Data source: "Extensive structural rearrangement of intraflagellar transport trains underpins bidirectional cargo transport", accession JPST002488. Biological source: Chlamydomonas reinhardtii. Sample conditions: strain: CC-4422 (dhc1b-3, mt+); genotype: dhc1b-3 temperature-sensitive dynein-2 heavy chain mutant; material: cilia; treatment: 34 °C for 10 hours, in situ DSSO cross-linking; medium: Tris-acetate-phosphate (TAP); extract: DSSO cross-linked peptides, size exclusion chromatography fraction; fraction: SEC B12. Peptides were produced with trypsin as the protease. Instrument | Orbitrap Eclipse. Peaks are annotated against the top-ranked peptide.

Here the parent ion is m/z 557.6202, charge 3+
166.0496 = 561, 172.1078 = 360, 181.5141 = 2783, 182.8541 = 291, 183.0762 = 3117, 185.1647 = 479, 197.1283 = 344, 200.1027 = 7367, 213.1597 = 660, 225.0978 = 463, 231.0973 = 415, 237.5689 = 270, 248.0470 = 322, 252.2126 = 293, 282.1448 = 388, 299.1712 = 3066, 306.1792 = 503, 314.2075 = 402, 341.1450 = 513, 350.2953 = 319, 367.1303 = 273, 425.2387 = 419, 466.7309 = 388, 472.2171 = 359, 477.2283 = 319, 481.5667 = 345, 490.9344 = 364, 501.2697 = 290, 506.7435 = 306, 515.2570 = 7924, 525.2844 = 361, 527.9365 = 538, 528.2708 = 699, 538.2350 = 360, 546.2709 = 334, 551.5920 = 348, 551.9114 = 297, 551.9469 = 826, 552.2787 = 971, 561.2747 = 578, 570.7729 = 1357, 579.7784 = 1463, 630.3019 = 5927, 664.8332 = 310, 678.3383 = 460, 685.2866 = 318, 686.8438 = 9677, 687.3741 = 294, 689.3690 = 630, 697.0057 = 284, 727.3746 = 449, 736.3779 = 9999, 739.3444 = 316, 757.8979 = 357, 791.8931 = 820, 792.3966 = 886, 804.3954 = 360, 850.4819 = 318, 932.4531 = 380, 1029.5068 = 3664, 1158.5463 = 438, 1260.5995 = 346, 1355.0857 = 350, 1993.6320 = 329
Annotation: 172.1078 -> a2; 183.0762 -> b2-NH3; 185.1647 -> internal VL-CO; 200.1027 -> b2; 213.1597 -> internal VL; 231.0973 -> internal TE; 282.1448 -> b3-NH3; 299.1712 -> b3; 314.2075 -> internal VLT; 341.1450 -> internal PGAD; 466.7309 -> y9++; 506.7435 -> y10-NH3++; 515.2570 -> y10++; 551.9469 -> p-NH3+++; 552.2787 -> p-NH3+++ isotope; 561.2747 -> y5; 570.7729 -> y11-H2O++; 579.7784 -> y11++; 630.3019 -> y12++; 686.8438 -> y13++; 689.3690 -> y6; 727.3746 -> y14-H2O++; 736.3779 -> y14++; 791.8931 -> y15-NH3++; 792.3966 -> y15-NH3++ isotope; 804.3954 -> y7; 932.4531 -> y9; 1029.5068 -> y10; 1158.5463 -> y11
Top candidate: AQVLTEPGADKNSANR
Assignment confidence: 99%
Runners-up: none
Mods: none | Molecular formula: C68H115N23O26 | Error: +0.2 ppm | Explained intensity: 81% | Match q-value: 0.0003 | Protein: SAC domain-containing protein (CHLRE_09g388750v5, A0A2K3DDN4) | Location: 101-116 | Taxon: Chlamydomonas reinhardtii